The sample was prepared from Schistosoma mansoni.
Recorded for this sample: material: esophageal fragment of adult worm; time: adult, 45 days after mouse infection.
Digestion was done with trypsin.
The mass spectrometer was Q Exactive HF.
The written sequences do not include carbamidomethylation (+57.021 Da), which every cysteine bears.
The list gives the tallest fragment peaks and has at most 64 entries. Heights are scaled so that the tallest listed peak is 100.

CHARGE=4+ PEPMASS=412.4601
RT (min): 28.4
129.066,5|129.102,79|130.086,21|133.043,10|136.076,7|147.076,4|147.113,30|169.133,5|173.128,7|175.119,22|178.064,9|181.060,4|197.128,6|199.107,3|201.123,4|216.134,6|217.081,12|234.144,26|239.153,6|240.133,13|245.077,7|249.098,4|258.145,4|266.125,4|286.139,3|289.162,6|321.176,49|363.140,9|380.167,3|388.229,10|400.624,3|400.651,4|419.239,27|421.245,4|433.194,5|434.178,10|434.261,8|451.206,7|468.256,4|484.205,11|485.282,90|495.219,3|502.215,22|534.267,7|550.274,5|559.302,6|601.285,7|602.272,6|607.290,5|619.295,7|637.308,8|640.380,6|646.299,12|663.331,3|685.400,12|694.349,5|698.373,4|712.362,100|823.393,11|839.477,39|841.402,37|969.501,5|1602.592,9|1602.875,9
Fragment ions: 147.113 is y1+, 234.144 is y2+, 321.176 is y3+, 434.261 is y4+, 468.256 is y12+++, 245.077 is b2+, 502.215 is b4+, 607.290 is b10++, 129.102 is y1-H2O+, 130.086 is y1-NH3+, 216.134 is y2-H2O+, 484.205 is b4-H2O+, 217.081 is a2+, 712.362 is int(PLRETD)
Best match: DEKEPLRETDLSSK
Chance of being right: 0.99
Modified residues: none
Monoisotopic mass: 1645.8159 Da
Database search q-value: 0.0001
Order not fixed by the main ion series: D1-E2, K3-E4, P5-D10
Looks chimeric with: QHNAVSIPVNR (3+), giving 175.119 is y1+, 266.125 is b2+, 289.162 is y2+, 380.167 is b3+, 388.229 is y3+, 451.206 is b4+, 485.282 is y4+, 550.274 is b5+, 637.308 is b6+, 685.400 is y6+